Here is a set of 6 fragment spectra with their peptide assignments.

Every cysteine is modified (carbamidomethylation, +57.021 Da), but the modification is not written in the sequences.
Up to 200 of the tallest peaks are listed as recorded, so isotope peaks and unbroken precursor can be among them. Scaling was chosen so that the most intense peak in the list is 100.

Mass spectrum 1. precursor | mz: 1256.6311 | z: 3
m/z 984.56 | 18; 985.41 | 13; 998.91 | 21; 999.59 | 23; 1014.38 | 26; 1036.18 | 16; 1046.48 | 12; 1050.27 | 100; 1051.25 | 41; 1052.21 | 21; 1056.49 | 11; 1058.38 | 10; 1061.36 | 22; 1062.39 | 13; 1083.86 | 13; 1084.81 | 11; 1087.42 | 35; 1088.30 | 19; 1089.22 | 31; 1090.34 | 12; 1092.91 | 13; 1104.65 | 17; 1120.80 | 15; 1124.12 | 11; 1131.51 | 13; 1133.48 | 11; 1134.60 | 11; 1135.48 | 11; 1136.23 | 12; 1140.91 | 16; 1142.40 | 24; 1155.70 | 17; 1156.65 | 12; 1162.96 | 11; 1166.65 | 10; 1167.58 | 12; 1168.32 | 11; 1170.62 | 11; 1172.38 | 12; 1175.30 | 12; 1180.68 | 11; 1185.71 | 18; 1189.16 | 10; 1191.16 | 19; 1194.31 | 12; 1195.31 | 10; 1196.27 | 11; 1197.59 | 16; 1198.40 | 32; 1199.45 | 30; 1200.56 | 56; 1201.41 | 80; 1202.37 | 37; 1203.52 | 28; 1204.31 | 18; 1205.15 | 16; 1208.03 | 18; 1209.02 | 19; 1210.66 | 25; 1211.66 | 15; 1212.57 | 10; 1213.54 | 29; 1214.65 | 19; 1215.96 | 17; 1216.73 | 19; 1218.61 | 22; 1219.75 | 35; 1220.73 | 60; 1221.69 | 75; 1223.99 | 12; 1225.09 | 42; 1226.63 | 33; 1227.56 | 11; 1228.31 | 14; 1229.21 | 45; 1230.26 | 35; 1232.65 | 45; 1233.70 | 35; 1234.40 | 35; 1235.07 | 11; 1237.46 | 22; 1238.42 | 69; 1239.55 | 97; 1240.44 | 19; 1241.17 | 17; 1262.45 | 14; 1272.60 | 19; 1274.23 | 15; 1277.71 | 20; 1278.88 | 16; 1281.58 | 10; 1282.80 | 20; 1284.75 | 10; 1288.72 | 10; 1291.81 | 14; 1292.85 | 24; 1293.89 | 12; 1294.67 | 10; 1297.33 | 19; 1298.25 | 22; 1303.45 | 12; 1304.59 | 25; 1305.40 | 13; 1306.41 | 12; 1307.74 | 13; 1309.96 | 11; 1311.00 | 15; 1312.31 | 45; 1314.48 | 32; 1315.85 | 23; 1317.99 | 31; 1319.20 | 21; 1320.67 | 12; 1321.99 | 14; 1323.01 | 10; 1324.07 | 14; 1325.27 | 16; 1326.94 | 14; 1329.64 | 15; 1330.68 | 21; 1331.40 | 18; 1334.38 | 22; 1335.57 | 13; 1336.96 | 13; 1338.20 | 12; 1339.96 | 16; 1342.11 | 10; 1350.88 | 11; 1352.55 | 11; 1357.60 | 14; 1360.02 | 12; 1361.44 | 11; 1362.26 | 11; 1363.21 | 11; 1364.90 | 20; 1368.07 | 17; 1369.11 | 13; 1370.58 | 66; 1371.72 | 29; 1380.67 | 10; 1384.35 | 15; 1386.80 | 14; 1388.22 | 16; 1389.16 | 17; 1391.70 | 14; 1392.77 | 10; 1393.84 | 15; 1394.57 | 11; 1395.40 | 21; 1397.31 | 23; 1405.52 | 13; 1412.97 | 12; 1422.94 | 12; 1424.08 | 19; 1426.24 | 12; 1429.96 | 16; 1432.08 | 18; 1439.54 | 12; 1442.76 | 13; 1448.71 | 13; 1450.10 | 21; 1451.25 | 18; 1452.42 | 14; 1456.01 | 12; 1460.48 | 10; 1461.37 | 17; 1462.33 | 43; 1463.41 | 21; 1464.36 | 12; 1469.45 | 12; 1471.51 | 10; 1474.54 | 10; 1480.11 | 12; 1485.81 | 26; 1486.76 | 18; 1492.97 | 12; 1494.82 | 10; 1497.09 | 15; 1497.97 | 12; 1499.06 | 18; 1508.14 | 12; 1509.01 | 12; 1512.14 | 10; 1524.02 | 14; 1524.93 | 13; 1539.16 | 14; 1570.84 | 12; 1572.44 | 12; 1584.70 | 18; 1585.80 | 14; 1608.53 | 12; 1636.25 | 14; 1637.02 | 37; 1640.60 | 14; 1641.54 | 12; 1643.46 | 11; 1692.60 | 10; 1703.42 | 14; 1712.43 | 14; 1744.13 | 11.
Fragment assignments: y10 at 1046.48; y14 at 1485.81; y15 at 1584.70; y13 or y25 2+ at 1370.58; y14 isotope at 1486.76
Interpretation: ALVNVGAMLCDVVWGRVETIVDPNLANDQAAVTEK
Posterior probability: 0.90
Species: Chlamydomonas reinhardtii
Stretches of unproven order: A1-I20, D22-L25, A26-K35

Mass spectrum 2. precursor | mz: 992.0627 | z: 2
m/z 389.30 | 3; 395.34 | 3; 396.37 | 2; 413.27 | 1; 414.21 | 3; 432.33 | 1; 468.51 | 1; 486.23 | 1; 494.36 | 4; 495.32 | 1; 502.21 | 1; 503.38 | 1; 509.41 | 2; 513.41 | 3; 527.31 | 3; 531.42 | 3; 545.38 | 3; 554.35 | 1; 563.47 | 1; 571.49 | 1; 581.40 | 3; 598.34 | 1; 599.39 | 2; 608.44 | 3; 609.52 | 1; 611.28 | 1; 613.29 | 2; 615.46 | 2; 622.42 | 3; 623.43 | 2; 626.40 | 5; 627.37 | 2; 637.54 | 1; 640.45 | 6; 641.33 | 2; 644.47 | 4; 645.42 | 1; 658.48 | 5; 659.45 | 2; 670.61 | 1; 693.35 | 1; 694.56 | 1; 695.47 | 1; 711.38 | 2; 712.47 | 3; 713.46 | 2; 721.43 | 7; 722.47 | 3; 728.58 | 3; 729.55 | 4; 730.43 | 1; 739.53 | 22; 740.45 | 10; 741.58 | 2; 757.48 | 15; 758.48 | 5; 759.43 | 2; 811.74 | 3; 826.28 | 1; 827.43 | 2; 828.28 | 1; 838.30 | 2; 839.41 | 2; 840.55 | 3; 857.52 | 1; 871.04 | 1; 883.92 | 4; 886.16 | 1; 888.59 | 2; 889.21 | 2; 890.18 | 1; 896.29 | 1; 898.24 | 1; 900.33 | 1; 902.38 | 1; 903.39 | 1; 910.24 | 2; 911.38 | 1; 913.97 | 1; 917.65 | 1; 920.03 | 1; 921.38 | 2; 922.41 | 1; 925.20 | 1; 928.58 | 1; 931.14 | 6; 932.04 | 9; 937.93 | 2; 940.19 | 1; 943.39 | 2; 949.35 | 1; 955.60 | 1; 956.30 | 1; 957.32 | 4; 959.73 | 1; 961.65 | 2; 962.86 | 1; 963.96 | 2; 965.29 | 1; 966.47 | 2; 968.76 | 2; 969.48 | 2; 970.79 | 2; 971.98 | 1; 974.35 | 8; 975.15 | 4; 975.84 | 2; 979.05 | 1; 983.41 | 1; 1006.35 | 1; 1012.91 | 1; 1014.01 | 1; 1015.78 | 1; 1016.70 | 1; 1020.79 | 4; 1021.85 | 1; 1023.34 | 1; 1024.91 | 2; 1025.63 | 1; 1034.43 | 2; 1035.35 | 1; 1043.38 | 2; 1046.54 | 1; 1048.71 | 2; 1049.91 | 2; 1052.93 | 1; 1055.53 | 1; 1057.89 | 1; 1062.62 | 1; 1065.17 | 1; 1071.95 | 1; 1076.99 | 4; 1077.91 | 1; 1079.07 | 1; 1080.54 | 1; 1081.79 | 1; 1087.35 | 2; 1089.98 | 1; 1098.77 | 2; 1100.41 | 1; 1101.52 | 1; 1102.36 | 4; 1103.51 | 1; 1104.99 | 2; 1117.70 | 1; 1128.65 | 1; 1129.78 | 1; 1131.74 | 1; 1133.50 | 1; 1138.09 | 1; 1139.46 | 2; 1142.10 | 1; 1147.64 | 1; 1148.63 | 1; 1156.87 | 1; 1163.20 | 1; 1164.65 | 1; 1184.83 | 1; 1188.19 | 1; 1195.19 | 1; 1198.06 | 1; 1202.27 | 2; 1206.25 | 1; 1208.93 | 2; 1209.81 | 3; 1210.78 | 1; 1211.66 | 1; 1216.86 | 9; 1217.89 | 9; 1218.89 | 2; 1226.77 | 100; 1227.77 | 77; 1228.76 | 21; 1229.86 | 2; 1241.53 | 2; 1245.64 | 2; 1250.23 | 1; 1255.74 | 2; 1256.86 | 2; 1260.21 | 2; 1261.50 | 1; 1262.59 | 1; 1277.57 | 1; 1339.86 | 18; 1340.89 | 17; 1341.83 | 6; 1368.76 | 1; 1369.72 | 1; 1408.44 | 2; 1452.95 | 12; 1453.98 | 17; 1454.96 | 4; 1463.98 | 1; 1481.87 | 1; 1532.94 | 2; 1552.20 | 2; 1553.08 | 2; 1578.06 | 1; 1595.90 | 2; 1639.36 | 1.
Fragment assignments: y4 at 389.30; y7 at 728.58; y12 at 1226.77; y13 at 1339.86; y14 at 1452.95; b6 at 531.42; b7 at 644.47; b8 at 757.48; b10 at 968.76; y12-NH3 at 1209.81; b5-H2O at 414.21; b6-H2O at 513.41; b7-H2O at 626.40; b8-H2O at 739.53; a8 at 729.55; a15 at 1453.98; b7-H2O isotope at 627.37; b7 isotope at 645.42; b8-H2O isotope at 740.45; b8 isotope at 758.48; y12-NH3 isotope at 1210.78; y12 isotope at 1227.77; y13 isotope at 1340.89
Interpretation: VSGTSVLLPNGMVLLINGAK
Posterior probability: 0.90
Stretches of unproven order: V1-V6, P9-N10, G11-V13, N17-K20

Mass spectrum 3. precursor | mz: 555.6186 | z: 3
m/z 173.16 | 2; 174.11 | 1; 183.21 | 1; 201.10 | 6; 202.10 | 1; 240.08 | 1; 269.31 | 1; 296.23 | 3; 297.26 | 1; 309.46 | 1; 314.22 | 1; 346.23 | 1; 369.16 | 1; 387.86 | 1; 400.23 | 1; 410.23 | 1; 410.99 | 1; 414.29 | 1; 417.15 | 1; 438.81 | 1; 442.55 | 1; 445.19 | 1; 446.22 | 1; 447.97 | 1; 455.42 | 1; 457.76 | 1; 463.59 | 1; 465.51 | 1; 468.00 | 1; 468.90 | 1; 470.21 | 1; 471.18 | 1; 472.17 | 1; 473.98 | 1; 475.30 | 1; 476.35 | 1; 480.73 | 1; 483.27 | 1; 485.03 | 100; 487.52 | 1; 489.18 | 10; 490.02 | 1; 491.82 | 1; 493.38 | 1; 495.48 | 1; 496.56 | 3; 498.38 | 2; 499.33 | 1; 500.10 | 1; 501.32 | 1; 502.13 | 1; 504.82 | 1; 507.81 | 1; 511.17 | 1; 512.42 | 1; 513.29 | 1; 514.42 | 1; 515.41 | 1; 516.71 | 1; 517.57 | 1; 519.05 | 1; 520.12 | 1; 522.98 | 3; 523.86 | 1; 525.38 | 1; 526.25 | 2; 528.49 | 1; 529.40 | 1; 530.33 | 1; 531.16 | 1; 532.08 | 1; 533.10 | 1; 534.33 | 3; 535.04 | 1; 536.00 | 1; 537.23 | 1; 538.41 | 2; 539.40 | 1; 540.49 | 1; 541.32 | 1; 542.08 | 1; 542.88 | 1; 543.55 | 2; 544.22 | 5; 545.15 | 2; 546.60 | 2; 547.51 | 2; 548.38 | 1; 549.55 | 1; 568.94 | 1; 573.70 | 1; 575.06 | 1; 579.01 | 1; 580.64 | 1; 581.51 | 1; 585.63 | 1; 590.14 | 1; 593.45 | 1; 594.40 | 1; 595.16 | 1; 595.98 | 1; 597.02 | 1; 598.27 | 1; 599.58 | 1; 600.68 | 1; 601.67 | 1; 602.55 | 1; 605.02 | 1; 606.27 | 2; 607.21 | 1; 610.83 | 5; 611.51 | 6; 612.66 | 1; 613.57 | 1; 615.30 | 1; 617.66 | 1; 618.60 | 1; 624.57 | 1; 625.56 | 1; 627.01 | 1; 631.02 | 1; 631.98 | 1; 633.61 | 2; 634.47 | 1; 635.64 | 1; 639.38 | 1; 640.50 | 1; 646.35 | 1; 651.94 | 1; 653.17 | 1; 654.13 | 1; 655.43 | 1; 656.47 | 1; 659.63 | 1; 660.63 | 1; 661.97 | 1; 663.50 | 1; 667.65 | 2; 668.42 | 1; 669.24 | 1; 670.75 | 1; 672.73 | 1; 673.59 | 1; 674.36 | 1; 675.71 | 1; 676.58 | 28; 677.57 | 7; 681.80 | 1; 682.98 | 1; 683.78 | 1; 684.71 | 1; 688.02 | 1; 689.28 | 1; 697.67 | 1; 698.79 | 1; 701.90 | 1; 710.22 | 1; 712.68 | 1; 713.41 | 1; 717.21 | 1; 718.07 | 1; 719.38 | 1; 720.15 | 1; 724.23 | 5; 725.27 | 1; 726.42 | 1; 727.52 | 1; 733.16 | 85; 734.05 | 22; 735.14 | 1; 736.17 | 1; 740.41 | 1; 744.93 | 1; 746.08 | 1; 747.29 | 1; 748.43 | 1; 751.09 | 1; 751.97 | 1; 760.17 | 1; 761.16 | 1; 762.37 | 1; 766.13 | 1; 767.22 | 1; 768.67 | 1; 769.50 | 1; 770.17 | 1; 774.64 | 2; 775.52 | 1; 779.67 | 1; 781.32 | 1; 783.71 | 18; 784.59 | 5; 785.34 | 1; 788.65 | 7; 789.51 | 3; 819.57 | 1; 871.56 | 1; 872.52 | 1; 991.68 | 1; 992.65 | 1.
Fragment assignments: y9 2+ at 496.56; y11 2+ at 610.83; y12 2+ at 676.58; y13 2+ at 733.16; y14 2+ at 783.71; b2 at 201.10; b3-H2O at 296.23; a2 at 173.16; y4 or y13 3+ at 489.18
Interpretation: VTIMNDGDSDKLTKK
Posterior probability: 0.90
Stretches of unproven order: N5-D6, G7-K15

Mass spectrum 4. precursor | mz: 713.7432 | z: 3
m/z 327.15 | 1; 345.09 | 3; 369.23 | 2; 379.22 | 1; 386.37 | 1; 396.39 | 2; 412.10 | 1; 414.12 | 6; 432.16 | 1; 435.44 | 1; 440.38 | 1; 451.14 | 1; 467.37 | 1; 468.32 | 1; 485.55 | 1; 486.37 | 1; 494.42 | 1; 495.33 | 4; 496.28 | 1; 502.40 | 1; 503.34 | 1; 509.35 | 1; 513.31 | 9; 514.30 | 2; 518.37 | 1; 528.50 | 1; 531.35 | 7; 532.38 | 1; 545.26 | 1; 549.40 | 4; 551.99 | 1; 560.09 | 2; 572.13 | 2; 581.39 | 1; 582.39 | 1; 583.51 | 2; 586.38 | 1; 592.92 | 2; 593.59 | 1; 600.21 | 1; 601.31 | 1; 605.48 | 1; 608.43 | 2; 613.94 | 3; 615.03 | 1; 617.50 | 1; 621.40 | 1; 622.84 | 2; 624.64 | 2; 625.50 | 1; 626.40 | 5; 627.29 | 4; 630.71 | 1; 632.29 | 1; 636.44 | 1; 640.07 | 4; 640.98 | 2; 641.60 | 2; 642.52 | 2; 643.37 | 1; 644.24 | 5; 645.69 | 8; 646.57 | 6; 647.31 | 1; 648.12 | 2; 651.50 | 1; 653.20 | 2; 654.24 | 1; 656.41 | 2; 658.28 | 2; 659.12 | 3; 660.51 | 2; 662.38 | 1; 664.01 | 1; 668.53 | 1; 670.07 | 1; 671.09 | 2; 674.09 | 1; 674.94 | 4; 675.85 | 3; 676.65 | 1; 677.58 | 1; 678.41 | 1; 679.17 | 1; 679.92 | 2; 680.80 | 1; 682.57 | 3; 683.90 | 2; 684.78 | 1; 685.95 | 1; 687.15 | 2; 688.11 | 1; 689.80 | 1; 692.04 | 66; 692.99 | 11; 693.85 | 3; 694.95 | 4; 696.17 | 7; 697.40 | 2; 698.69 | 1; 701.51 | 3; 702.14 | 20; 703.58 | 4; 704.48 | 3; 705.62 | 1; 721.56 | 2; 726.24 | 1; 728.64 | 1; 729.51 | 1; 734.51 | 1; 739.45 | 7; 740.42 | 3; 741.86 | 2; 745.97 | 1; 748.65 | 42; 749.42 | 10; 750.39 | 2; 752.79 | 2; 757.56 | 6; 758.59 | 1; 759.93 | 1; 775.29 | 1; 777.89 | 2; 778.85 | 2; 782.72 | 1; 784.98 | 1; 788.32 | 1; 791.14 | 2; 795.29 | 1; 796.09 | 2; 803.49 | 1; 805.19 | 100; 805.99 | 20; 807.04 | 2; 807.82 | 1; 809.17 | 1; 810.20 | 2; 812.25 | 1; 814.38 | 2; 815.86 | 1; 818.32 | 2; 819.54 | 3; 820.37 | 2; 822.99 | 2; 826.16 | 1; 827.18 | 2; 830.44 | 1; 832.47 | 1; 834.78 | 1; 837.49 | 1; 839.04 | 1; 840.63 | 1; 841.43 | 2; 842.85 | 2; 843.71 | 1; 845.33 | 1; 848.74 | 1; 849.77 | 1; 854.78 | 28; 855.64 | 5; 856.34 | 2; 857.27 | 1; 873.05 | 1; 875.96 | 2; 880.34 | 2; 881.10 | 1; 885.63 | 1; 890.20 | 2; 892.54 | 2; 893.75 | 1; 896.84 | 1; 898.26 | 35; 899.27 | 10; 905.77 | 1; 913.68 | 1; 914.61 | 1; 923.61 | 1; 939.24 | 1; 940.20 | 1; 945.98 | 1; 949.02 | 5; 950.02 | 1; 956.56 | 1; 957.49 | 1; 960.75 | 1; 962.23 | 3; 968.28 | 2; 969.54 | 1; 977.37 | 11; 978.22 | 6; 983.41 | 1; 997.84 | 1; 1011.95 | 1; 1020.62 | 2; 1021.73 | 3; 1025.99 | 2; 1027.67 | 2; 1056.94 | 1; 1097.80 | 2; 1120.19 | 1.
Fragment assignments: y13 2+ at 692.04; y14 2+ at 748.65; y15 2+ at 805.19; y16 2+ at 854.78; y17 2+ at 898.26; y19 2+ at 977.37; y20 2+ at 1020.62; b6 at 531.35; b8 at 757.56; b7-H2O at 626.40; b11 2+ or b6-H2O at 513.31; b6 isotope at 532.38; b8 isotope at 758.59
Interpretation: VSGTSVLLPNGMVLLINGAKR
Posterior probability: 0.99
Stretches of unproven order: G3-T4, P9-R21

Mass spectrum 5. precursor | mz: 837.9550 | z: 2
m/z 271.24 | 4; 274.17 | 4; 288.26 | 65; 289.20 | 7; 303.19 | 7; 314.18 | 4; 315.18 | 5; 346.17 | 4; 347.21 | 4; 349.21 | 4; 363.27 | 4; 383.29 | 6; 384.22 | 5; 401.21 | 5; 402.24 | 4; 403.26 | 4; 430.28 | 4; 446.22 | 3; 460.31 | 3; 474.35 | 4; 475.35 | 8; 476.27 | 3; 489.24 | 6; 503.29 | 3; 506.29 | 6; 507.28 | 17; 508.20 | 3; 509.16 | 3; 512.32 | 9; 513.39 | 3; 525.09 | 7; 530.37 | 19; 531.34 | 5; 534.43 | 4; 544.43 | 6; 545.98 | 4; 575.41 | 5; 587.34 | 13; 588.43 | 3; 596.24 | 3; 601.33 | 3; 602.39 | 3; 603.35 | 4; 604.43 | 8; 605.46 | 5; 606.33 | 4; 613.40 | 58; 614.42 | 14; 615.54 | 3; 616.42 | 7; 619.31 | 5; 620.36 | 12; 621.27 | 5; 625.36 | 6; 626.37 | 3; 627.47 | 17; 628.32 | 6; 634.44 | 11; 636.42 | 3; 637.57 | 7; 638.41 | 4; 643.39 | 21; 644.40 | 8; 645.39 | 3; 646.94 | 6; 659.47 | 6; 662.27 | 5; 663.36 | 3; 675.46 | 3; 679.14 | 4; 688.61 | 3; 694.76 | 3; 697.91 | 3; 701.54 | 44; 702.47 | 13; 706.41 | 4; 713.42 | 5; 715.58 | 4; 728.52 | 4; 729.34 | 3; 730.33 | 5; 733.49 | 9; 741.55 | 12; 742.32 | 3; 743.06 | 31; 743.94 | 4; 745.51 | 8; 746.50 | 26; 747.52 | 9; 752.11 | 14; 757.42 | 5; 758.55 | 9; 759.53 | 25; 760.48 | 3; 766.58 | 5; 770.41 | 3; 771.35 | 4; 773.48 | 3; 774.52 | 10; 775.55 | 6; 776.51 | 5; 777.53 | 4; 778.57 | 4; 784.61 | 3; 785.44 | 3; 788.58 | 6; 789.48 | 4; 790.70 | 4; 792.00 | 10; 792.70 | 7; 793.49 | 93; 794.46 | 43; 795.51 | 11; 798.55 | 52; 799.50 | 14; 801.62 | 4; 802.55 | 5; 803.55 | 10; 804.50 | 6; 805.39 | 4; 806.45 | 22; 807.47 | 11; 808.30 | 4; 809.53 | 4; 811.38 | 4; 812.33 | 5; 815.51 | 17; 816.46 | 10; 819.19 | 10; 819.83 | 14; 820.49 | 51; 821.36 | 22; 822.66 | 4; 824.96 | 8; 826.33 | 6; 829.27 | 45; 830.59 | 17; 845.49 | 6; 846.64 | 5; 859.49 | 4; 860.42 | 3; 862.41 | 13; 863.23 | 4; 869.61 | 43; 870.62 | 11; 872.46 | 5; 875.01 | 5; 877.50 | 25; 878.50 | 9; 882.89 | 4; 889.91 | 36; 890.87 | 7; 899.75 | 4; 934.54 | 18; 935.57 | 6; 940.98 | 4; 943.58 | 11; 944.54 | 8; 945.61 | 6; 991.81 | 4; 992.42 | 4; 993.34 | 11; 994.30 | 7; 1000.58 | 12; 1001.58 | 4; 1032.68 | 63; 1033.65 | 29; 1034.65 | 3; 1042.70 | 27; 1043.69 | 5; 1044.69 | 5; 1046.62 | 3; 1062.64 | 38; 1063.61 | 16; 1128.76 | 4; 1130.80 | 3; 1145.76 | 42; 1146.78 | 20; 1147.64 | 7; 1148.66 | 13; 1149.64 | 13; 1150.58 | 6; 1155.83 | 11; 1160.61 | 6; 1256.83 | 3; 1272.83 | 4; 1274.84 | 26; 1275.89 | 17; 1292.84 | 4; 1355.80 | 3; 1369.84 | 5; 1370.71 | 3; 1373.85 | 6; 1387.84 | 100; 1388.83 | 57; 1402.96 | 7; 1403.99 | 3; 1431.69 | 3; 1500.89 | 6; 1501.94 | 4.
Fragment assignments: y2 at 288.26; y5 at 613.40; y6 at 741.55; y7 at 798.55; y8 at 869.61; y9 at 1032.68; y10 at 1145.76; y11 at 1274.84; y12 at 1402.96; b4 at 401.21; b5 at 530.37; b6 at 643.39; b7 at 806.45; b8 at 877.50; b9 at 934.54; b10 at 1062.64; b12 at 1272.83; b13 at 1387.84; b14 at 1500.89; y2-NH3 at 271.24; b4-H2O at 383.29; b5-H2O at 512.32; b6-H2O at 625.36; b8-H2O at 859.49; b10-H2O at 1044.69; b13-H2O at 1369.84; precursor-H2O 2+ at 829.27; b5 isotope at 531.34; y5 isotope at 614.42; b6 isotope at 644.40; y7 isotope at 799.50; b7 isotope at 807.47; y8 isotope at 870.62; b8 isotope at 878.50; b9 isotope at 935.57; y9 isotope at 1033.65; b10 isotope at 1063.61; y10 isotope at 1146.78; y11 isotope at 1275.89; b13 isotope at 1388.83; y12 isotope at 1403.99; b14 isotope at 1501.94
Interpretation: GSQKEIYAGKPIDLR
Posterior probability: 0.98
Stretches of unproven order: G1-Q3, P11-I12

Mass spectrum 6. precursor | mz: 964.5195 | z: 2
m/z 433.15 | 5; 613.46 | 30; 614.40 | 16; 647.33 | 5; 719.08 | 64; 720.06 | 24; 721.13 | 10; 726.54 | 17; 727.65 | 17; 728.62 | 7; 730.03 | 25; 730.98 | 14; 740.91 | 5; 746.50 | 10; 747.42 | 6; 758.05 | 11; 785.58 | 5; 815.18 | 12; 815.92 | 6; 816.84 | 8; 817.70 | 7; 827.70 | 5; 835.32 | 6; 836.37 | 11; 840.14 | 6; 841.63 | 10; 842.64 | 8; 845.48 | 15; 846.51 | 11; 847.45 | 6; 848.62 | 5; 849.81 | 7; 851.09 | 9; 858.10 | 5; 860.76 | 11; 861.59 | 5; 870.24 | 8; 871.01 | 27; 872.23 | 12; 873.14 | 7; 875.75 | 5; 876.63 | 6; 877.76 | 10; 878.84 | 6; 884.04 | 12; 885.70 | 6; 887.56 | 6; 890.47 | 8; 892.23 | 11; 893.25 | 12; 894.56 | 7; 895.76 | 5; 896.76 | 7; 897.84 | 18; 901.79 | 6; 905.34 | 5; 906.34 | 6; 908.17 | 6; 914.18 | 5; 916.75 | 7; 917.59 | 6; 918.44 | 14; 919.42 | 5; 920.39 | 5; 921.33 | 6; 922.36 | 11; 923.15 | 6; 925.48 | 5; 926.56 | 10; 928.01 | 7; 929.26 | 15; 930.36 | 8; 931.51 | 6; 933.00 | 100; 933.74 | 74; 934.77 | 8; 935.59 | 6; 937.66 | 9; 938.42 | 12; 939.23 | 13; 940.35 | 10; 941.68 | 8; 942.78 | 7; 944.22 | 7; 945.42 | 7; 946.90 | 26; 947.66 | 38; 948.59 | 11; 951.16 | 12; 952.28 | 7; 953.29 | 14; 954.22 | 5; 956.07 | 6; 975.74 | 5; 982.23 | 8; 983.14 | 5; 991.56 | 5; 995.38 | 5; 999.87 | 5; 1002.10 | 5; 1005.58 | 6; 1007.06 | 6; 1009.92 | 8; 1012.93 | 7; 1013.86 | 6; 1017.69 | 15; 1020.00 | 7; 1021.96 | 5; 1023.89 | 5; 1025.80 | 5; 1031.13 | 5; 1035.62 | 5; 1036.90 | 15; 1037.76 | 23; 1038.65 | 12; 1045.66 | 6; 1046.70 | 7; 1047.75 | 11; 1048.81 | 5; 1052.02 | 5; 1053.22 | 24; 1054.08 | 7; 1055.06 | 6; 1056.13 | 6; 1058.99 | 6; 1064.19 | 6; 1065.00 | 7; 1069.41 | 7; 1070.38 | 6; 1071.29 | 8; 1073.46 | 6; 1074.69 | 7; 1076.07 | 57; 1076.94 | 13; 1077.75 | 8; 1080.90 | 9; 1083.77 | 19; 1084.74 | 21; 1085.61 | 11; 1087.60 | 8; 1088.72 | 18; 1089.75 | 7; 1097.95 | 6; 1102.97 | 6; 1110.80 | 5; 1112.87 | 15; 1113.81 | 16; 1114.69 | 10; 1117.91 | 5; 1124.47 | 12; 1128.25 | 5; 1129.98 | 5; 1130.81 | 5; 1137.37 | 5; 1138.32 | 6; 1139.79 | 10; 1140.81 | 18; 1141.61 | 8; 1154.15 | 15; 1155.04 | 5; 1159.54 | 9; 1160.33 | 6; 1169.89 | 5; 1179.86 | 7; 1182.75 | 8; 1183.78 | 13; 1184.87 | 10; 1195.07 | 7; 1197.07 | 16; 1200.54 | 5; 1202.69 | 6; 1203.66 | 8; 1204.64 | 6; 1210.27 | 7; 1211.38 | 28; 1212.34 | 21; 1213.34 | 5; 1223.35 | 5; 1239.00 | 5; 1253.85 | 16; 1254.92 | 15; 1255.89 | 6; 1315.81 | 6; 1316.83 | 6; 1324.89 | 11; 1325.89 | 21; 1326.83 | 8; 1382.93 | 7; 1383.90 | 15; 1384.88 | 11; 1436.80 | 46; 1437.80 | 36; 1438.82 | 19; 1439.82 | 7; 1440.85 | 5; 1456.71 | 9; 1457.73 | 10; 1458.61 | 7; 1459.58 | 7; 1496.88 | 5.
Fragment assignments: y5 at 613.46; y6 at 726.54; y7 at 841.63; y9 at 1083.77; y10 at 1182.75; y11 at 1253.85; y12 at 1382.93; y16 2+ at 929.26; b4 at 433.15; b7 at 746.50; b8 at 845.48; b10 at 1087.60; b11 at 1202.69; b12 at 1315.81; a6 at 647.33; y5 isotope at 614.40; b7 isotope at 747.42; y11 isotope at 1254.92; b12 isotope at 1316.83
Interpretation: ADM[+15.9949]VIEAVIEDIPLKQK
Posterior probability: 0.90
Species: Chlamydomonas reinhardtii
Stretches of unproven order: D2-V4, I9-E10, P13-K17

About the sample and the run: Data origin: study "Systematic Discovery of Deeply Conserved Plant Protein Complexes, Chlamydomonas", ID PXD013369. Organism of origin: Chlamydomonas reinhardtii. Sample conditions: run type: fraction series; strain: UTEX 2337 (cell wall-less); material: whole cells; extract: nuclear extract (CelLytic PN kit); method: size exclusion fractionation (BioSep-SEC-s4000), Orbitrap Fusion; fraction: 34. Protein digestion was performed with trypsin. Fragments were measured at unit resolution, so match them within 0.5 m/z.